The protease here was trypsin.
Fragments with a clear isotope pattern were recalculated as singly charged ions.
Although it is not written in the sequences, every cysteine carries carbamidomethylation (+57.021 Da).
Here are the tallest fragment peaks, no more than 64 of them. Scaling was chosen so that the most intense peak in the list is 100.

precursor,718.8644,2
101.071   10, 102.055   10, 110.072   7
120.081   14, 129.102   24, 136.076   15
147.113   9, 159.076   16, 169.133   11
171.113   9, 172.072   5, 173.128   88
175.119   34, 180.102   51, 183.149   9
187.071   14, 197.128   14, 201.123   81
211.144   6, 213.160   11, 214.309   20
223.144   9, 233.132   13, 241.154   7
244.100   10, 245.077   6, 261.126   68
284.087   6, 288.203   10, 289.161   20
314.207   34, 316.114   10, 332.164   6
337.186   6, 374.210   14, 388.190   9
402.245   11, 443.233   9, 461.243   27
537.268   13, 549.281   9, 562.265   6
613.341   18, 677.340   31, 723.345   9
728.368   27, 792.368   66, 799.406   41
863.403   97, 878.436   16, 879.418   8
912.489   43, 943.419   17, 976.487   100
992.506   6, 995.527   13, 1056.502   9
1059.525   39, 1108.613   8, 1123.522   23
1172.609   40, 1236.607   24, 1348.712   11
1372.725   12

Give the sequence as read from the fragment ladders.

The 2+ precursor ion, m/z 718.8644, has neutral mass 1435.714 Da.

y series (read from the C-terminus; start 19.018, water plus a proton):
y1 175.119: +156.101 = R
y2 289.161: +114.042 = N
y3 402.245: +113.084 = L/I
y4 549.281: +147.036 = M(+15.99)
y5 677.340: +128.059 = Q
y6 792.368: +115.028 = D
y7 863.403: +71.035 = A
y8 976.487: +113.084 = L/I
y9 1123.522: +147.035 = M(+15.99)
y10 1236.607: +113.085 = L/I
From the final y ion to the full peptide (MH+): 200.11 = a gap consistent with L/I + S, or T + V

b ions: N-terminus first, starting mass one proton (1.007):
b2 201.123: +200.116 = a gap consistent with L/I + S, or T + V
b3 314.207: +113.084 = L/I
b4 461.243: +147.036 = M(+15.99)

Reading, N- to C-terminus: [200.116]LM[Oxidation]LADQM[Oxidation]LNR (unresolved stretches are given as masses). Read L as L or I.

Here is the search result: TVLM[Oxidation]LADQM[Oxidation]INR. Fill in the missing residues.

200.116 = TV (calculated 200.116)
Whole peptide: calculated 1435.716 Da, measured 1435.714.

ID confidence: 99%
Peak identities:
m/z 976.49: y8
m/z 863.40: y7
m/z 173.13: a2
m/z 201.12: b2
m/z 261.13: internal-LM[Oxidation]
m/z 792.37: y6
m/z 912.49: y8-64
m/z 799.41: y7-64
m/z 1172.61: y10-64
m/z 1059.53: y9-64
m/z 175.12: y1
m/z 314.21: b3
m/z 677.34: y5
m/z 461.24: b4
m/z 728.37: y6-64
m/z 1236.61: y10
m/z 1123.52: y9
m/z 289.16: y2
m/z 613.34: y5-64
m/z 159.08: internal-AD-28
m/z 374.21: internal-LM[Oxidation]L
m/z 187.07: internal-AD
m/z 233.13: internal-LM[Oxidation]-28
m/z 213.16: internal-VL
m/z 402.25: y3
m/z 101.07: immonium Q
m/z 549.28: y4
m/z 443.23: b4-18
m/z 562.27: y9^2
m/z 332.16: internal-M[Oxidation]LA